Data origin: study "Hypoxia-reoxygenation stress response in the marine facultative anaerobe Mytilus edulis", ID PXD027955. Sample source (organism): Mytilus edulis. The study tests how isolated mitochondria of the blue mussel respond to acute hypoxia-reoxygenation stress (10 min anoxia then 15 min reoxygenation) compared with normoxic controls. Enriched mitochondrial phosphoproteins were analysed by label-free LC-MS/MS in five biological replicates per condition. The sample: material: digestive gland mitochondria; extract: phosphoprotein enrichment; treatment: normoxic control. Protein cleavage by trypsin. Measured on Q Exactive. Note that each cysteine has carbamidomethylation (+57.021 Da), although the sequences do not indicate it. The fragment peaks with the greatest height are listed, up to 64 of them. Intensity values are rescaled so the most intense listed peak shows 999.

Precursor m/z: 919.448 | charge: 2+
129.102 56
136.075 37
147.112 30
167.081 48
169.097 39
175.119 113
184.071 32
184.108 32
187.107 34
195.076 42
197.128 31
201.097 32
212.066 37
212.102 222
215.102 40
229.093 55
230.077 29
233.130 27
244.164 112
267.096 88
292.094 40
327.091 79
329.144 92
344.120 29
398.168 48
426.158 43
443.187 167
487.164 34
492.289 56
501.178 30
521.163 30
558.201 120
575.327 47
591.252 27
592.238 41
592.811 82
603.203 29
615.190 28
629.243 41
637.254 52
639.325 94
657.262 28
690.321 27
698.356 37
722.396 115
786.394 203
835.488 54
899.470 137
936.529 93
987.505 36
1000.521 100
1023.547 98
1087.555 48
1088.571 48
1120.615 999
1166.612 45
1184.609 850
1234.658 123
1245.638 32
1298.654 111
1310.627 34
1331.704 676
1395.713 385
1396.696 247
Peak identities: y10-CH4SO = 1120.615; y10 = 1184.609; y12-CH4SO = 1331.704; y12 = 1395.713; y6 = 786.394; b4 = 443.187; y7 = 899.470; y11-CH4SO = 1234.658; y6-CH4SO = 722.396; y1 = 175.119; y11 = 1298.654; y8 = 1000.521; y5 = 639.325; y8-CH4SO = 936.529; b3 = 329.144; y10++ = 592.811; y4 = 492.289; b6-NH3 = 637.254; y9 = 1087.555; y5-CH4SO = 575.327; y10-H2O = 1166.612; b4-NH3 = 426.158; b2 = 215.102; y12++ = 698.356; a2 = 187.107; DNN internal = 344.120
Matches: {"VDNNPNPSTLFM(+15.99)FAVR": 0.99}
Modified residues: oxidation on M12 | Calculated mass: 1836.8829 Da | Bonds covered: 12 of 15 | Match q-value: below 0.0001 | Measured neutral mass: 1836.881 Da | Order taken from the database: V1-D2, F13-V15